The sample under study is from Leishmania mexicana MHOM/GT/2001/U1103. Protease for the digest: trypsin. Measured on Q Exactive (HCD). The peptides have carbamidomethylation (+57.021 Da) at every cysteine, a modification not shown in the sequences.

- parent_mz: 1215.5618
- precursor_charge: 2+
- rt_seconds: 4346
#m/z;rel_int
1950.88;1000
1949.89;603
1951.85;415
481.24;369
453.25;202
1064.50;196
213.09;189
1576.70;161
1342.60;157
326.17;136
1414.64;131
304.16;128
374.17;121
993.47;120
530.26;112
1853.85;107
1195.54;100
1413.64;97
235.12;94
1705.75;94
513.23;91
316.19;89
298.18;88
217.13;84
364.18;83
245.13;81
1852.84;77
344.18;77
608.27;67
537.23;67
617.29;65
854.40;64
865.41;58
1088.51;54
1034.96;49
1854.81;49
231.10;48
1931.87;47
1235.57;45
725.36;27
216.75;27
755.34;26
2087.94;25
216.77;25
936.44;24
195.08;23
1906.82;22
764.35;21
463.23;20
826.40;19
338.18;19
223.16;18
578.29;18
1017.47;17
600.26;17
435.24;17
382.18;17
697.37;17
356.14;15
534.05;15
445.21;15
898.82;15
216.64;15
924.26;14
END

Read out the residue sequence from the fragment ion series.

Charge 2+ and m/z 1215.5618 put the neutral mass of the precursor at 2429.109 Da.

y ions, from the C-terminus, starting at water plus a proton (19.018):
y2 304.16: +285.14 = a gap (could be E + R, or V + W, in either order)
y4 530.26: +226.10 = a gap (could be E + P, in either order)
y5 617.29: +87.03 = S
y6 764.35: +147.06 = F
y7 865.41: +101.06 = T
y8 936.44: +71.03 = A
y9 993.47: +57.03 = G
y10 1064.50: +71.03 = A
y11 1195.54: +131.04 = M
y12 1342.60: +147.06 = F
y13 1413.64: +71.04 = A
y14 1576.70: +163.06 = Y
y15 1705.75: +129.05 = E
y16 1852.84: +147.09 = F
y17 1949.89: +97.05 = P
From the last y ion to the whole peptide (MH+): 480.23 = residues left unassigned

b series read N-terminus first; origin at a proton (1.007):
b2 231.10: +230.09 = a gap (could be E + T, or M + V, in either order)
b3 344.18: +113.08 = L/I
b4 481.24: +137.06 = H
b5 578.29: +97.05 = P
b6 725.36: +147.07 = F
b7 854.40: +129.04 = E
b8 1017.47: +163.07 = Y
b9 1088.51: +71.04 = A
b10 1235.57: +147.06 = F

From these steps alone: [gap 230.09]LHPFEYAFMAGATFS[gap 226.10][gap 285.14]. Each L may be isoleucine.

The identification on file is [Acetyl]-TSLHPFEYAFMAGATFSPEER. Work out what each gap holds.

Gap 230.09 -> [Acetyl]-TS (230.090)
Gap 226.10 -> PE (226.095)
Gap 285.14 -> ER (285.144)
Calculated mass 2429.100 Da; observed 2429.109 Da.

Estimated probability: 99%
Fragment ions: b(2)-H2O = 213.09 | int. PF-CO = 217.13 | b(2) = 231.10 | int. HP = 235.12 | int. PF = 245.13 | y(2) = 304.16 | a(3) = 316.19 | b(3)-H2O = 326.17 | int. SLH = 338.18 | b(3) = 344.18 | int. PEE = 356.14 | int. PFE = 374.17 | int. SLHP = 435.24 | a(4) = 453.25 | b(4)-H2O = 463.23 | b(4) = 481.24 | y(4)-NH3 = 513.23 | y(4) = 530.26 | int. PFEY = 537.23 | b(5) = 578.29 | y(5)-NH3 = 600.26 | int. PFEYA = 608.27 | y(5) = 617.29 | a(6) = 697.37 | b(6) = 725.36 | int. PFEYAF = 755.34 | y(6) = 764.35 | b(7) = 854.40 | y(7) = 865.41 | y(8) = 936.44 | y(9) = 993.47 | b(8) = 1017.47 | y(18)-H2O^2 = 1034.96 | y(10) = 1064.50 | b(9) = 1088.51 | y(11) = 1195.54 | b(10) = 1235.57 | y(12) = 1342.60 | y(13) = 1413.64 | y(13) 13C = 1414.64 | y(14) = 1576.70 | y(15) = 1705.75 | y(16) = 1852.84 | y(16) 13C = 1853.85 | y(17)-H2O = 1931.87 | y(17) = 1949.89